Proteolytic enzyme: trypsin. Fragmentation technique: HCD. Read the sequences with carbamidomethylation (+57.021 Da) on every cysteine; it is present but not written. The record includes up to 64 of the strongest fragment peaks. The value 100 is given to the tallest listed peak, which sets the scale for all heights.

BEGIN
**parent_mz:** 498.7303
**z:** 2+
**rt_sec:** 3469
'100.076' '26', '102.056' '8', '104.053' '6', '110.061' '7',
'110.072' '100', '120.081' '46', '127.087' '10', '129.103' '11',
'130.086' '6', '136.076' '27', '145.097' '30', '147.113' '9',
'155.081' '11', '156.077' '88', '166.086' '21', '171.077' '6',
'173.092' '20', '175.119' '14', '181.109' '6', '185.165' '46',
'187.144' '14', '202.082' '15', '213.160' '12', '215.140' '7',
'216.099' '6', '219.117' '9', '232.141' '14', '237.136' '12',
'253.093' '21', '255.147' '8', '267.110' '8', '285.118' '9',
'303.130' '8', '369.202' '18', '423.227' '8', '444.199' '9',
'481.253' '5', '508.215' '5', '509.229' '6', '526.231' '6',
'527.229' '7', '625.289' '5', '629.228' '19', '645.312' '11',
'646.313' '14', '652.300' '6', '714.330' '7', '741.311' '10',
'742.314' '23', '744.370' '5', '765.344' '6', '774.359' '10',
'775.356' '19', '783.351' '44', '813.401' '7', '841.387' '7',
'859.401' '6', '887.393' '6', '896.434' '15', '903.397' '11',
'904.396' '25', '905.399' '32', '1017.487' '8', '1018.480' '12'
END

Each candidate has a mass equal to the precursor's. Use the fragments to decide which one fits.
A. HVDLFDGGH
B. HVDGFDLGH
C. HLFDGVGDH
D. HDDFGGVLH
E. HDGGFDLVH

E
How many b and y ions match? 5 for A, 5 for B, 3 for C, 6 for D and 8 for E.

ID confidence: 98%
Interpreted peaks: 110.072 (imm. H), 120.081 (imm. F), 156.077 (y(1)), 237.136 (y(2)-H2O), 253.093 (b(2)), 255.147 (y(2)), 629.228 (b(6)), 742.314 (b(7)), 744.370 (y(7)), 841.387 (b(8)), 859.401 (y(8))